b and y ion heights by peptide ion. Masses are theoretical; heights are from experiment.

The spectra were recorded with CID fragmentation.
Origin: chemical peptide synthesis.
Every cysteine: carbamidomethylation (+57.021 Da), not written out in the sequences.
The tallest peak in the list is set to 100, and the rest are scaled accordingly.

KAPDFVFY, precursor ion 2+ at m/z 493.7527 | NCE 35
182.081,48 y1
200.139,2 b2
280.147,3 b5^2+
329.150,64 y2
329.682,11 b6^2+
403.216,18 b7^2+
412.219,6 b4
428.218,8 y3
559.287,10 b5
575.286,1 y4
658.356,73 b6
690.313,5 y5
787.366,9 y6
805.424,100 b7

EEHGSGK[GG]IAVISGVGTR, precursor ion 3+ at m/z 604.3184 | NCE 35
175.119,2 y1
198.579,2 b3^2+
259.092,3 b2
270.606,2 b5^2+
276.167,8 y2
288.659,2 y6^2+
333.188,22 y3
345.201,4 y7^2+
394.735,4 y8^2+
396.151,4 b3
420.186,5 b7^2+
430.253,5 y9^2+
432.257,20 y4
453.173,5 b4
476.728,23 b8^2+
486.795,6 y10^2+
489.278,79 y5
512.246,48 b9^2+
540.205,10 b5
561.781,73 b10^2+
576.310,100 y6
597.226,8 b6
618.323,40 b11^2+
636.375,10 y12^2+
661.839,67 b12^2+
679.891,4 y13^2+
689.394,88 y7
690.349,37 b13^2+
708.402,8 y14^2+
739.884,18 b14^2+
768.394,18 b15^2+
776.931,5 y15^2+
788.462,48 y8
818.918,3 b16^2+
839.364,13 b7
841.453,7 y16^2+
859.500,23 y9
952.448,5 b8
972.584,5 y10
1023.485,2 b9
1122.554,4 b10

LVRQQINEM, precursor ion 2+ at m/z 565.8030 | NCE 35
213.160,5 b2
279.101,6 y2
313.193,2 b5^2+
369.261,12 b3
369.735,2 b6^2+
393.144,16 y3
426.756,7 b7^2+
459.727,2 y7^2+
491.277,100 b8^2+
497.319,4 b4
506.228,11 y4
509.261,3 y8^2+
625.378,18 b5
634.286,3 y5
738.462,41 b6
762.345,5 y6
852.505,23 b7
918.446,11 y7
981.548,5 b8

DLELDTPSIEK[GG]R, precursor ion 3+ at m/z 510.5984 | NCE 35
229.118,12 b2
358.161,8 b3
417.257,1 y2
422.238,7 y6^2+
471.245,3 b4
472.762,7 y7^2+
530.275,10 y8^2+
546.299,2 y3
586.272,1 b5
586.817,29 y9^2+
651.338,100 y10^2+
843.468,2 y6

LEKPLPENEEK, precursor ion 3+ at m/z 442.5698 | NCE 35
147.113,3 y1
243.134,23 b2
260.124,2 y4^2+
276.155,19 y2
291.186,12 b5^2+
324.645,1 y5^2+
339.713,15 b6^2+
371.229,7 b3
373.172,96 y6^2+
404.234,17 b7^2+
405.198,13 y3
461.256,3 b8^2+
468.282,4 b4
478.240,8 y8^2+
519.241,21 y4
525.777,19 b9^2+
542.288,100 y9^2+
581.366,37 b5
590.298,5 b10^2+
606.809,62 y10^2+
648.284,15 y5
745.336,28 y6
858.420,1 y7
955.473,9 y8

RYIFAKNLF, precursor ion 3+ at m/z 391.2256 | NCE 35
166.086,42 y1
217.132,2 b3^2+
261.158,4 y4^2+
279.170,7 y2
290.666,5 b4^2+
296.676,4 y5^2+
320.172,4 b2
326.184,8 b5^2+
370.211,22 y6^2+
426.753,4 y7^2+
433.256,23 b3
447.253,5 b7^2+
503.795,100 b8^2+
521.308,19 y4
580.324,6 b4
592.345,19 y5
651.361,6 b5
739.414,2 y6

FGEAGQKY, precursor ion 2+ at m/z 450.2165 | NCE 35
182.081,53 y1
205.097,60 b2
310.176,31 y2
334.140,46 b3
348.172,2 y6^2+
359.680,9 b7^2+
376.682,7 y7^2+
405.177,45 b4
438.235,17 y3
462.198,3 b5
495.256,91 y4
566.293,100 y5
590.257,24 b6
695.336,49 y6
718.352,59 b7
752.357,47 y7

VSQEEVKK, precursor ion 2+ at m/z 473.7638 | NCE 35
147.113,10 y1
187.108,10 b2
275.208,10 y2
315.166,4 b3
316.684,3 y5^2+
374.276,24 y3
380.714,39 y6^2+
400.711,3 b7^2+
424.230,100 y7^2+
444.209,25 b4
503.319,45 y4
573.251,30 b5
632.361,37 y5
672.320,24 b6
760.420,55 y6
800.415,12 b7
847.452,45 y7

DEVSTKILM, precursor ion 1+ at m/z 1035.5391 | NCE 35
344.145,6 b3
431.177,2 b4
504.321,5 y4
532.225,5 b5
605.369,5 y5
660.320,16 b6
692.401,5 y6
773.404,100 b7
791.470,7 y7
886.488,78 b8
920.512,11 y8

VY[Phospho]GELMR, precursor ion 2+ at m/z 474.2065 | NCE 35
175.119,7 y1
306.159,11 y2
343.105,48 b2
400.127,4 b3
419.243,18 y3
424.672,4 y6^2+
529.169,9 b4
548.286,5 y4
605.308,100 y5
642.253,3 b5
773.294,5 b6
848.337,37 y6